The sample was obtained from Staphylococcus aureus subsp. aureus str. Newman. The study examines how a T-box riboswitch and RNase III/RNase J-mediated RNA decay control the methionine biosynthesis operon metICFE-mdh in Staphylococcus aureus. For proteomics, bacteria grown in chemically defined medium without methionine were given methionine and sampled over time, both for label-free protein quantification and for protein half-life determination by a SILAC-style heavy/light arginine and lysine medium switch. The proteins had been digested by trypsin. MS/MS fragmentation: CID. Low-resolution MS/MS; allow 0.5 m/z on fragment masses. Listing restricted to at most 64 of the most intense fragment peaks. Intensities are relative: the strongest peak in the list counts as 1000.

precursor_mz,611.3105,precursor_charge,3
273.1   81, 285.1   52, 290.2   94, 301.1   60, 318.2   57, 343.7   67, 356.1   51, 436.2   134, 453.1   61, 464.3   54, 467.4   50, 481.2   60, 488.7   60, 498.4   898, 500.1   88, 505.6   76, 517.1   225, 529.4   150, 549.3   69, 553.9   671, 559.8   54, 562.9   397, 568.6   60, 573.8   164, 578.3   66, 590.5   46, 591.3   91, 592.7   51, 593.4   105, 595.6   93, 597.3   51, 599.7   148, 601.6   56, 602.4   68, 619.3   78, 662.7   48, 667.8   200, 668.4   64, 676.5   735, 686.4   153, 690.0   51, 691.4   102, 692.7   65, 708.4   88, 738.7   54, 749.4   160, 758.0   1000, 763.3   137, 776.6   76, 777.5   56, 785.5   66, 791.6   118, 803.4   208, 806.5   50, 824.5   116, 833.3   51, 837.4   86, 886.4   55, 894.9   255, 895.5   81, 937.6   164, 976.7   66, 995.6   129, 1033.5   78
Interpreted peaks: 290.2 [a(2)] | 301.1 [b(2)-NH3] | 436.2 [y(3)] | 464.3 [b(3)-NH3] | 481.2 [b(3)] | 498.4 [y(8)++] | 549.3 [y(4)] | 562.9 [y(9)++] | 573.8 [b(9)++] | 578.3 [b(4)-NH3] | 619.3 [y(10)++] | 676.5 [y(11)++] | 686.4 [y(5)] | 691.4 [b(5)-NH3] | 708.4 [b(5)] | 758.0 [y(12)++] | 785.5 [y(6)] | 837.4 [b(6)] | 995.6 [y(8)]
Peptide: [+26.0157]-QYYNIEPLVHITC[+57.0215]R (prob. 80%); alternatively anything else (prob. 20%)
Observed mass: 1830.910 Da